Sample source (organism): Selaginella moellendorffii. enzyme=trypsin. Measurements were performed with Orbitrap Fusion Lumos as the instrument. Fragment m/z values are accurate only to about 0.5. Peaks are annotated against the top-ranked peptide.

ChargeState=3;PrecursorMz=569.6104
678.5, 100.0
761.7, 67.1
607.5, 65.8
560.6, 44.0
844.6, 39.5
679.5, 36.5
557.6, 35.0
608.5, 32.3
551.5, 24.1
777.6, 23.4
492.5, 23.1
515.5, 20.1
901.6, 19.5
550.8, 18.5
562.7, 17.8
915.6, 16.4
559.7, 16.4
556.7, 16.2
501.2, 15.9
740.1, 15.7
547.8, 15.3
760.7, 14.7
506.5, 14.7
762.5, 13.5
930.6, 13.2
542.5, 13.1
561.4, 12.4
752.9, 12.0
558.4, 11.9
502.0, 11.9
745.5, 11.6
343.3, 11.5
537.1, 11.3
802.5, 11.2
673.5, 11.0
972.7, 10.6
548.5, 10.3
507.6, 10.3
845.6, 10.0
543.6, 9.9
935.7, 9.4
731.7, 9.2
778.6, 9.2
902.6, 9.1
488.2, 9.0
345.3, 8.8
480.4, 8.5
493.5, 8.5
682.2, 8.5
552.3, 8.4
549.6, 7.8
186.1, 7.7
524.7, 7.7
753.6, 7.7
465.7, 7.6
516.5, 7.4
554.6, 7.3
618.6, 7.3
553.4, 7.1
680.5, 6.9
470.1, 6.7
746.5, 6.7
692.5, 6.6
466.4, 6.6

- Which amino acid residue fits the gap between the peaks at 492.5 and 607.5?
  The gap equals 115.0 and corresponds to aspartate (D), which has a residue mass of 115.0.

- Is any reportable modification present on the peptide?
  No modifications to list.

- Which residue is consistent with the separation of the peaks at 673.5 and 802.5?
  Spacing 129.0 -> glutamate (E), residue mass 129.0.

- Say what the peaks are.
  345.3 is y(3); 492.5 is y(4); 607.5 is y(5); 678.5 is y(6); 777.6 is y(7); 761.7 is y(14)^2; 186.1 is b(2); 673.5 is b(7); 802.5 is b(8); 930.6 is b(9); 515.5 is b(10)^2; 682.2 is b(13)^2; 731.7 is b(14)^2; 506.5 is b(10)-H2O^2; 550.8 is b(11)^2 or y(15)^3; 493.5 is y(4) isotope; 679.5 is y(6) isotope; 778.6 is y(7) isotope

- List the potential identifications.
  GKPGMSDEQVADFVAR
Conf.: almost certain, 99%

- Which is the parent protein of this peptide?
  Phosphoribulokinase/uridine kinase domain-containing protein (SELMODRAFT_97903, D8RPL1), residues 286 to 301 (shared; other genes: 1).

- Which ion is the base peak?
  The peak at m/z 678.5 is y(6): the last 6 residues (ADFVAR), charge 1+.

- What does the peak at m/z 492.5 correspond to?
  m/z 492.5 is labelled y(4), which refers to the last 4 residues (FVAR), charge 1+.